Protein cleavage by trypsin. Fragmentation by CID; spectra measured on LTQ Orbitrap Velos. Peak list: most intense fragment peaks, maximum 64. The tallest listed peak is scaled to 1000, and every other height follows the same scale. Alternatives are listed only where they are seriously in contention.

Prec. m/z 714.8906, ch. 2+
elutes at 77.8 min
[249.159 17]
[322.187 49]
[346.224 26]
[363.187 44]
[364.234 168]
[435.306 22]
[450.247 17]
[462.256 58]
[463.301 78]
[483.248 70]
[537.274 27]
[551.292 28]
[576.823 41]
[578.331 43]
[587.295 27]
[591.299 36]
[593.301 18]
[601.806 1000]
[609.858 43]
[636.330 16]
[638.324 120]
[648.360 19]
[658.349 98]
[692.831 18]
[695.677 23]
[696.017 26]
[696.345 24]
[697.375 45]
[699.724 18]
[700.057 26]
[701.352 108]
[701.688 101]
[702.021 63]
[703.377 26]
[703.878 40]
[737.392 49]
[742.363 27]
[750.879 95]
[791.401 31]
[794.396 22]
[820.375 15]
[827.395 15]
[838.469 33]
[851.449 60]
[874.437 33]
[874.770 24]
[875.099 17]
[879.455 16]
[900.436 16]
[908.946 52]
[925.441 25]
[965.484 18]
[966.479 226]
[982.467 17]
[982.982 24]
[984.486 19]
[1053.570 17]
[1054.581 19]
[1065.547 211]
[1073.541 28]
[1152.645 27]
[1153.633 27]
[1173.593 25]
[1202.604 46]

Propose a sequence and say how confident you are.
1) ILHVDFLEVSEK (prob. 0.99)

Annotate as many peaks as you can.
363.187 = y3; 462.256 = y4; 591.299 = y5; 851.449 = y7; 966.479 = y8; 1065.547 = y9; 1202.604 = y10; 601.806 = y10++; 658.349 = y11++; 364.234 = b3; 463.301 = b4; 578.331 = b5; 1153.633 = b10; 346.224 = b3-H2O; 435.306 = a4